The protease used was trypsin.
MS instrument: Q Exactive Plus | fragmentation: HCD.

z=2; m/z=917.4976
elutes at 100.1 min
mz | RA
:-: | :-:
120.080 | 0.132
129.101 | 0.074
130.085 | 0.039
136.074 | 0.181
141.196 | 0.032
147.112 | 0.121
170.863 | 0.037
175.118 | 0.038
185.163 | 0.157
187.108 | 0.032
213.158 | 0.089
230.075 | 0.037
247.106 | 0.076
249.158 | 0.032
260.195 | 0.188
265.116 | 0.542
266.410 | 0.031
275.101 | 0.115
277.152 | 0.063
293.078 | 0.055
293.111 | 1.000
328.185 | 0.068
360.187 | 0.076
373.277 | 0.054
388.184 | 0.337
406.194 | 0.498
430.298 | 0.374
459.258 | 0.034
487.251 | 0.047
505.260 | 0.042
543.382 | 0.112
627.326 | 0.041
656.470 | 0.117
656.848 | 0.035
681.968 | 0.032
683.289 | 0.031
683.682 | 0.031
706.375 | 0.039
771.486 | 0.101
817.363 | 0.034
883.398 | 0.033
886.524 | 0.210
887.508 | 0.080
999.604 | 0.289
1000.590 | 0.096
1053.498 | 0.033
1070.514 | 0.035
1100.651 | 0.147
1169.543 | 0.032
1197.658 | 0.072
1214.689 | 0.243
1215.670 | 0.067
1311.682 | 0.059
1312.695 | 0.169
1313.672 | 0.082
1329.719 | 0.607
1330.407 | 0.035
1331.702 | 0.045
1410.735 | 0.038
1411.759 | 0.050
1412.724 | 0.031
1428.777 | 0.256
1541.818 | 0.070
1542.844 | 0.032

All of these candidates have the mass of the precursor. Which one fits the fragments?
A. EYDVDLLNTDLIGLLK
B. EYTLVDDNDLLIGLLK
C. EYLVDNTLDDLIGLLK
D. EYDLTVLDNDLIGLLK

C

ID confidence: 0.99
Marked peaks: y1 = 147.112, y2 = 260.195, y3 = 373.277, y4 = 430.298, y5 = 543.382, y6 = 656.470, y7 = 771.486, y8 = 886.524, y9 = 999.604, y10 = 1100.651, y11 = 1214.689, y12 = 1329.719, y13 = 1428.777, b2 = 293.111, b3 = 406.194, b4 = 505.260, y1-H2O = 129.101, y1-NH3 = 130.085, y11-NH3 = 1197.658, y12-NH3 = 1312.695, y12-NH3 2+ = 656.848, y13-NH3 = 1411.759, y13-NH3 2+ = 706.375, b2-H2O = 275.101, b3-H2O = 388.184, b4-H2O = 487.251, b7-H2O = 817.363, a2 = 265.116, internal LV-CO = 185.163, internal LV = 213.158, internal DN = 230.075, internal YL-CO = 249.158, internal YL = 277.152, internal LVD = 328.185, imm(Y) = 136.074